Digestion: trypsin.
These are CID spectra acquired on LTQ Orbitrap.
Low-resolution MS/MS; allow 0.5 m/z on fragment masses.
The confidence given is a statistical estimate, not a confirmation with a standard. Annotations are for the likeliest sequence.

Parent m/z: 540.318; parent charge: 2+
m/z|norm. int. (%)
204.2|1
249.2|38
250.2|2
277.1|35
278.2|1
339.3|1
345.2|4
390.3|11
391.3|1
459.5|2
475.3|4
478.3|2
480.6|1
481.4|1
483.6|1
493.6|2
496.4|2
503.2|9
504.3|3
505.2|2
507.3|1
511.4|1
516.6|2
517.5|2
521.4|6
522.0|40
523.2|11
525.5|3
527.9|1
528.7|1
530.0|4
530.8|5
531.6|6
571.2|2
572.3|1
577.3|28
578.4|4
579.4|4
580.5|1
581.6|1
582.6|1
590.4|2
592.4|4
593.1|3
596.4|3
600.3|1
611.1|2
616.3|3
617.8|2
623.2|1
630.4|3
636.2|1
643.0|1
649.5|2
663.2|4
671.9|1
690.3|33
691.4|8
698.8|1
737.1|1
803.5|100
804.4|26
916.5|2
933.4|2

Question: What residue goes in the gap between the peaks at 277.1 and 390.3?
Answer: Gap of 113.2 observed, consistent with residue mass 113.1 for leucine or isoleucine (L/I).

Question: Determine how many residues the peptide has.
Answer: 8 residues.

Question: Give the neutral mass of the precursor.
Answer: 1078.621 Da, which is the difference m/z − 1.00728 multiplied by 2.

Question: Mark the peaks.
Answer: y4 (577.3), y5 (690.3), y6 (803.5), b2 (277.1), b3 (390.3), b4 (503.2), a2 (249.2), a4 (475.3), b3 isotope (391.3), b4 isotope (504.3), y4 isotope (578.4), y5 isotope (691.4), y6 isotope (804.4)

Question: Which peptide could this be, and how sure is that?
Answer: YLILPWFK, probability 99%

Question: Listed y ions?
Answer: y4, y5 and y6.